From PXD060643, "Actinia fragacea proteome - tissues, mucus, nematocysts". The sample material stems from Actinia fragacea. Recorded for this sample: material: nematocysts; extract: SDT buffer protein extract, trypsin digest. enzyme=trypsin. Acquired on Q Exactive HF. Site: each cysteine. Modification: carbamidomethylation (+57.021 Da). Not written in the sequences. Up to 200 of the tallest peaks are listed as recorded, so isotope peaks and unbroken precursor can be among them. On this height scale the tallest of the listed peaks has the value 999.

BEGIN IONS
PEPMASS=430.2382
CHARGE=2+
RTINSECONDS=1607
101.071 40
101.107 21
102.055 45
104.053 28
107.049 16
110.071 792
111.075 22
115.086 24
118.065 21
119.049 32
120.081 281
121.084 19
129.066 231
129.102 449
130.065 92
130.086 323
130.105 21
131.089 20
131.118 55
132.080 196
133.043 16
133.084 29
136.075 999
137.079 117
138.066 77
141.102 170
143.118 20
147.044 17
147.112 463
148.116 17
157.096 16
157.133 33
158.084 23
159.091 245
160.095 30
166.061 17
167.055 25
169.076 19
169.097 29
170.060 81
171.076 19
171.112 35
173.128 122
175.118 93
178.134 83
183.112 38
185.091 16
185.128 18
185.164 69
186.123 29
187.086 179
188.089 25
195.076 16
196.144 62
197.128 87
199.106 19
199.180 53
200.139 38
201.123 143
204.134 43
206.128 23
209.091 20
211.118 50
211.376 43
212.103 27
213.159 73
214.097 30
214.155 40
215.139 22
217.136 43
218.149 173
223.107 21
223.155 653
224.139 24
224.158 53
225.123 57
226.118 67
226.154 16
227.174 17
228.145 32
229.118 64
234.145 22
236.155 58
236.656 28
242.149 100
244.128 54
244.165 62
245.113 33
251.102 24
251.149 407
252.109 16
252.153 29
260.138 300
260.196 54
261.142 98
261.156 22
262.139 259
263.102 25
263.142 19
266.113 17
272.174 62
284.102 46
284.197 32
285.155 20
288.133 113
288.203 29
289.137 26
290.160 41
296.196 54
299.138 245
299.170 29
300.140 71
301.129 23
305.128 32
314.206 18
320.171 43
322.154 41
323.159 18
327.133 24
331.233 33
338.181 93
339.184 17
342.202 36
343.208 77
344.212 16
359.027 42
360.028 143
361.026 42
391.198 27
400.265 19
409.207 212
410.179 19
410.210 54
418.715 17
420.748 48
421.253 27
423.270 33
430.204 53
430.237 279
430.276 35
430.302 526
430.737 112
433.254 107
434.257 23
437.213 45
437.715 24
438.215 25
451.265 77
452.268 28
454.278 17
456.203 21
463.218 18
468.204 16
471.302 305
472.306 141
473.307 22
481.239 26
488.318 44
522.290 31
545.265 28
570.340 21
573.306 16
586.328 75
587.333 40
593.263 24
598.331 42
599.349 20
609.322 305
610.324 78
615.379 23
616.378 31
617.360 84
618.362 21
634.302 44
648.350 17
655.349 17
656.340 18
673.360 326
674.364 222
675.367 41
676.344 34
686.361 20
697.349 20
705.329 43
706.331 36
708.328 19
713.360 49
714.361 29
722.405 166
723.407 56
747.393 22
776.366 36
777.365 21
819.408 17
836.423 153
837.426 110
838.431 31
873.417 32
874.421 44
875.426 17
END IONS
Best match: LHSLFDK [65%] / HLSLFDK [30%]
Fragment assignments (best match): 147.11 y1 +K, 262.14 y2 +D, 409.21 y3 +F, 522.29 y4 +L, 609.32 y5 +S, 251.15 b2 +LH, 338.18 b3 +S, 451.27 b4 +L, 598.33 b5 +F, 713.36 b6 +D, 129.10 y1-H2O, 130.09 y1-NH3, 244.13 y2-H2O, 245.11 y2-NH3, 391.20 y3-H2O, 320.17 b3-H2O, 433.25 b4-H2O, 223.16 a2, 423.27 a4, 570.34 a5, 430.24 precursor++, 463.22 int SLFD, 101.11 imm. K, 110.07 imm. H, 120.08 imm. F, 111.08 imm. H isotope, 121.08 imm. F isotope, 130.11 y1-H2O isotope, 131.09 y1-NH3 isotope, 148.12 y1 isotope, 224.16 a2 isotope, 252.15 b2 isotope, 263.14 y2 isotope, 339.18 b3 isotope, 410.21 y3 isotope, 430.74 precursor++ isotope, 434.26 b4-H2O isotope, 452.27 b4 isotope, 610.32 y5 isotope, 714.36 b6 isotope